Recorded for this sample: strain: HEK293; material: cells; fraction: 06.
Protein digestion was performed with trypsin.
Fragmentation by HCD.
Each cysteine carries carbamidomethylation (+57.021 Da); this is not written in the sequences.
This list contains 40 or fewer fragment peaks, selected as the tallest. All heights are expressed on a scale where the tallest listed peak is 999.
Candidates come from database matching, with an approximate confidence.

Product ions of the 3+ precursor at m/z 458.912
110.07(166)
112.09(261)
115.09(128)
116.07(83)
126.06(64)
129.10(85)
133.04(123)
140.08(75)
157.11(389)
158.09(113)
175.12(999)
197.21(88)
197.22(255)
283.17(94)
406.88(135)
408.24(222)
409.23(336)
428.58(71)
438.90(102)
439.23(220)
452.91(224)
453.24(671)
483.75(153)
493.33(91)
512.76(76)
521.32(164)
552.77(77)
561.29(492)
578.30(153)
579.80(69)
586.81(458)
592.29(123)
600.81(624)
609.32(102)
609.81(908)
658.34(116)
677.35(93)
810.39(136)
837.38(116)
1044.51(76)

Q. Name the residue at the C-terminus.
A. R, arginine.

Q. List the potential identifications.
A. RPPGICERPHR
Assignment confidence: confident, 99%

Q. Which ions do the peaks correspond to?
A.
  175.12 y1
  609.81 y10²⁺
  453.24 precursor-NH3³⁺
  600.81 b10²⁺
  561.29 y9²⁺
  157.11 y1-H2O
  409.23 y3
  112.09 immonium R-NH3
  452.91 precursor-H2O³⁺
  408.24 b4
  110.07 immonium H
  521.32 b5
  483.75 b8²⁺
  810.39 b7
  406.88 y10³⁺
  133.04 immonium C(cam)
  592.29 b10-NH3²⁺
  837.38 y6-NH3
  158.09 y1-NH3
  283.17 y4²⁺
  677.35 y5-NH3
  493.33 a5
  552.77 y9-NH3²⁺
  512.76 y8²⁺